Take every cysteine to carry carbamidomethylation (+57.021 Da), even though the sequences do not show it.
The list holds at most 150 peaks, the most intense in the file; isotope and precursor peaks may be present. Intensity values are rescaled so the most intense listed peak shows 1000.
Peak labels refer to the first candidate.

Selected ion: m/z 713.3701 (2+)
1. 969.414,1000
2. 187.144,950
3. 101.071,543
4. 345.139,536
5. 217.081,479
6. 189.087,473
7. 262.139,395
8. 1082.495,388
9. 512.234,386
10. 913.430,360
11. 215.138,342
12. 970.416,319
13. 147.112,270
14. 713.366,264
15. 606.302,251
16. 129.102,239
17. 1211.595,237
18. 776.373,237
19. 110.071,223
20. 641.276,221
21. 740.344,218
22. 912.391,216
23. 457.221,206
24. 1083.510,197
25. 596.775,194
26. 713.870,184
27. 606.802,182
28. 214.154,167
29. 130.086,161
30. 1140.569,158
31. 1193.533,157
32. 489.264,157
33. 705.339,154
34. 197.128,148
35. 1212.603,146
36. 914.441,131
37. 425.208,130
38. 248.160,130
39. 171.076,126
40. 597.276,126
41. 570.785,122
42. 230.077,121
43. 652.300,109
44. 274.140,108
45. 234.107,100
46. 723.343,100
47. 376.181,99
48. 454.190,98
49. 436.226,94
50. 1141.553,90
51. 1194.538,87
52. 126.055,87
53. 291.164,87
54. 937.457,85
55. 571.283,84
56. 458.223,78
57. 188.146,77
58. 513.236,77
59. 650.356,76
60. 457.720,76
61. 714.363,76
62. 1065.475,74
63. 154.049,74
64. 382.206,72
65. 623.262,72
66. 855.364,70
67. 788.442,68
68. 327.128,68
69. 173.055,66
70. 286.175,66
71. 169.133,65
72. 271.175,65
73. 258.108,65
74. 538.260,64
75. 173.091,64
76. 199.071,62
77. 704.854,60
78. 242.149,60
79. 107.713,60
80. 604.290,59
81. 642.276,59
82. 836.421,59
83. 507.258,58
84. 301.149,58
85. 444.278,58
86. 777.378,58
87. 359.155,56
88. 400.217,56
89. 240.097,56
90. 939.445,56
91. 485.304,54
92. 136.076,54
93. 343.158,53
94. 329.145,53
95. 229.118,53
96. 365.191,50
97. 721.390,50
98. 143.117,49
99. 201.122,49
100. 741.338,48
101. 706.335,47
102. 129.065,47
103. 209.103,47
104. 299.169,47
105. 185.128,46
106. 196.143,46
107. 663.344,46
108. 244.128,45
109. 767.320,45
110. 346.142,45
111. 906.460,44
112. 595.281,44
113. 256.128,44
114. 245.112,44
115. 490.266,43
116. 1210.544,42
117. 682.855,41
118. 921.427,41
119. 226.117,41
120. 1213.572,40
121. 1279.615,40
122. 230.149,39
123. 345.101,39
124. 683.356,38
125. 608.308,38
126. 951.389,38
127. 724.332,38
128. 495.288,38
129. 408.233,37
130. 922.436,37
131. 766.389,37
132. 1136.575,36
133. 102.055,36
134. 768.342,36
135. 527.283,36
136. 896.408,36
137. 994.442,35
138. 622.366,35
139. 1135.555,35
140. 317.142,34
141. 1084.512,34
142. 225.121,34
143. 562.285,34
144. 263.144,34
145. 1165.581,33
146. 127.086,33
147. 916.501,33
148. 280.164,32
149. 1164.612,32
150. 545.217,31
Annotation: 110.071 = imm H, 129.102 = y1-H2O, 130.086 = y1-NH3, 147.112 = y1, 187.144 = a2, 188.146 = a2 M+1, 197.128 = b2-H2O, 215.138 = b2, 242.149 = int LAG, 244.128 = y2-H2O, 245.112 = y2-NH3, 262.139 = y2, 263.144 = y2 M+1, 286.175 = b3, 299.169 = int LAGG, 343.158 = int DLN, 359.155 = y3-NH3, 365.191 = int GGIH, 376.181 = y3, 382.206 = b5-H2O, 400.217 = b5, 457.221 = y8++, 457.720 = y8++ M+1, 489.264 = y4, 490.266 = y4 M+1, 495.288 = b6-H2O, 570.785 = y11++, 571.283 = y11++ M+1, 604.290 = y5, 606.302 = y12++, 606.802 = y12++ M+1, 622.366 = a7, 650.356 = b7, 704.854 = prec-NH3++, 705.339 = y6, 713.366 = prec++, 713.870 = prec++ M+1, 721.390 = b8, 776.373 = y7, 777.378 = y7 M+1, 896.408 = y8-NH3, 913.430 = y8, 914.441 = y8 M+1, 937.457 = b10, 1140.569 = y11, 1211.595 = y12, 1212.603 = y12 M+1, 1279.615 = b13
Match: TLAGGIHATDLNDK (confident, 99%)
Calculated mass: 1424.7260 Da
Intensity explained: 40%
From protein: Cystatin-D (CST5, P28325)
Residues: 29-42
Observed mass: 1424.726 Da
Residues the ladder does not order: T1-L2
Probable co-eluting peptide: SEQLGGDVESYDK [z=2] - 217.081 = b2, 345.139 = b3, 458.223 = b4, 512.234 = y4, 641.276 = y5, 740.344 = y6, 855.364 = y7, 912.391 = y8, 969.414 = y9, 1082.495 = y10

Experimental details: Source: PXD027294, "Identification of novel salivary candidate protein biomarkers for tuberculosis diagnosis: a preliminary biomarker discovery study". Material from Homo sapiens was analysed. Salivary proteins methanol/chloroform precipitated, FASP trypsin digestion, C18 desalting; nanoLC C18 (60 min 6-40% acetonitrile gradient) on Q Exactive Orbitrap, top-10 data-dependent acquisition, positive mode. Conditions of this sample: material: saliva. Cleaved with trypsin. Recorded with HCD fragmentation (instrument: Q Exactive).